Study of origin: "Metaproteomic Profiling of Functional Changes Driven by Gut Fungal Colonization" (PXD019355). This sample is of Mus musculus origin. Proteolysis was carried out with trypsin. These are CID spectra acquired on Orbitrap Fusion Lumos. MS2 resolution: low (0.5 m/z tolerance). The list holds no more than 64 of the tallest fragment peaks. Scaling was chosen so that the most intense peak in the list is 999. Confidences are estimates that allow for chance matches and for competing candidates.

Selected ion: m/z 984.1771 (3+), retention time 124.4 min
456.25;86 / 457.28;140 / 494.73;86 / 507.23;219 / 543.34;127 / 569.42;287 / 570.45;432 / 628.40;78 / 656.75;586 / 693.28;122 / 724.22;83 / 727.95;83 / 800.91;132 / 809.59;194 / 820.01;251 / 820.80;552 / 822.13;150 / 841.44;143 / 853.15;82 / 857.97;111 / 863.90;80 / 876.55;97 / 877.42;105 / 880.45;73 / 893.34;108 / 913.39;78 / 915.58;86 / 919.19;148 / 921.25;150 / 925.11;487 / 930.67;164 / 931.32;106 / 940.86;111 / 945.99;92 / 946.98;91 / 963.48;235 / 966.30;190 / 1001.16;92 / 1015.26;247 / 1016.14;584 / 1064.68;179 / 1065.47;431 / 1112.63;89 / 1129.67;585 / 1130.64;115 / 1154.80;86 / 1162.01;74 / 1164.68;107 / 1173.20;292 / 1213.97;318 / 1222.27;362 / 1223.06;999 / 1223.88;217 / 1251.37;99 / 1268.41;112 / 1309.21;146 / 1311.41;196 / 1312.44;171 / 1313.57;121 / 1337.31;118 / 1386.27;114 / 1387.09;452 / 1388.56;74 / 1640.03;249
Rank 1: (+229.16)-GELVVNFPLIPGHEGAGIVESVGDGVC(+57.02)
Match confidence: 99%
Modifications: a TMT 6/10/11-plex tag on the N-terminus and carbamidomethylation on C27
Formula: C128[13C]4H209N32[15N]O41S
Calculated mass: 2949.5109 Da
Precursor error: -0.5 ppm
Intensity explained: 40%
Source protein: Alcohol dehydrogenase 6A (class V) (Adh6a, E9Q5Z6)
Protein positions: 56-82
Organism: Mus musculus
What each peak is: 507.23 is y5 | 693.28 is y7 | 822.13 is y8 | 921.25 is y9 | 820.80 is y17²⁺ | 1112.63 is y22²⁺ | 1162.01 is y23²⁺ | 1268.41 is y25²⁺ | 628.40 is b4 | 841.44 is b6 | 930.67 is b16²⁺ | 1065.47 is b19²⁺ | 1129.67 is b20²⁺ | 1173.20 is b21²⁺ | 1223.06 is b22²⁺ | 1251.37 is b23²⁺ | 1337.31 is b25²⁺ | 1387.09 is b26²⁺ | 1213.97 is b22-H2O²⁺